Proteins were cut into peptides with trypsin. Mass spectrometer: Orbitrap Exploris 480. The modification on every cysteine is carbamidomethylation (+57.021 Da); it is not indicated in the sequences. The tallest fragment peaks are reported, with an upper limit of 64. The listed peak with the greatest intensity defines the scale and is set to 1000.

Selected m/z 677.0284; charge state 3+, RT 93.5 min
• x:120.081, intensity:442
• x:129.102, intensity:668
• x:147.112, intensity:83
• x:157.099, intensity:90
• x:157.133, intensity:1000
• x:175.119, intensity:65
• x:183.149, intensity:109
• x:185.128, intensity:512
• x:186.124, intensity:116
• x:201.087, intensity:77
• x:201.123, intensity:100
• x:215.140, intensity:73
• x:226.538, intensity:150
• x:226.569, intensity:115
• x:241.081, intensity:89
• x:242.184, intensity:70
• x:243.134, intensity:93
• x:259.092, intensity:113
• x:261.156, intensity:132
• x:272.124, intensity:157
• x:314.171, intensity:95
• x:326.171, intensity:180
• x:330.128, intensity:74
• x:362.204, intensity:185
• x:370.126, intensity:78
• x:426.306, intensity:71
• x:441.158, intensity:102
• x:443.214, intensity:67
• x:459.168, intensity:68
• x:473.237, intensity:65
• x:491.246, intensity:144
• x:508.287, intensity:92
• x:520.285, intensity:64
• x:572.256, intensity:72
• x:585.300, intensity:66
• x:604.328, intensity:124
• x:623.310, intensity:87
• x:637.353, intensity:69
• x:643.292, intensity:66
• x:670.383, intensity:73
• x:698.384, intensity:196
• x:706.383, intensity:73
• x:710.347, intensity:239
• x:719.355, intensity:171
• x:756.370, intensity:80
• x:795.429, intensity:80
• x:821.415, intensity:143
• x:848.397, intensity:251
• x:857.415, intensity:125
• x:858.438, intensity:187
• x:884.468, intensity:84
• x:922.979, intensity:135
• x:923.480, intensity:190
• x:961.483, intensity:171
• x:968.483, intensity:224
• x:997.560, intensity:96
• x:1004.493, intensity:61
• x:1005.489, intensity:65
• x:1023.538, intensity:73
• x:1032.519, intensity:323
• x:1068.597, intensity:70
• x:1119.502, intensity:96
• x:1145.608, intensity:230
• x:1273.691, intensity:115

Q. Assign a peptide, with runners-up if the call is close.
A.
1. ALEEEALKIAIEDIETNK [0.99]

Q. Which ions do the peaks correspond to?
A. 147.112 [y1+ +K]; 261.156 [y2+ +N]; 362.204 [y3+ +T]; 491.246 [y4+ +E]; 604.328 [y5+ +I]; 719.355 [y6+ +D]; 848.397 [y7+ +E]; 961.483 [y8+ +I]; 1032.519 [y9+ +A]; 1145.608 [y10+ +I]; 1273.691 [y11+ +K]; 637.353 [y11++]; 922.979 [y16++]; 185.128 [b2+ +AL]; 314.171 [b3+ +E]; 443.214 [b4+ +E]; 572.256 [b5+ +E]; 643.292 [b6+ +A]; 756.370 [b7+ +L]; 884.468 [b8+ +K]; 997.560 [b9+ +I]; 1068.597 [b10+ +A]; 129.102 [y1-H2O+]; 473.237 [y4-H2O+]; 157.133 [a2+]; 201.087 [int. EA]; 215.140 [int. LE-CO]; 241.081 [int. EE-H2O]; 242.184 [int. LK]; 243.134 [int. LE]; 259.092 [int. EE]; 330.128 [int. EEA]; 426.306 [int. ALKI]; 459.168 [int. EEEA]; 923.480 [y16++ iso1]

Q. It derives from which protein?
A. Methylthioribose-1-phosphate isomerase (mtnA, H9U9M0), residues 129 to 146.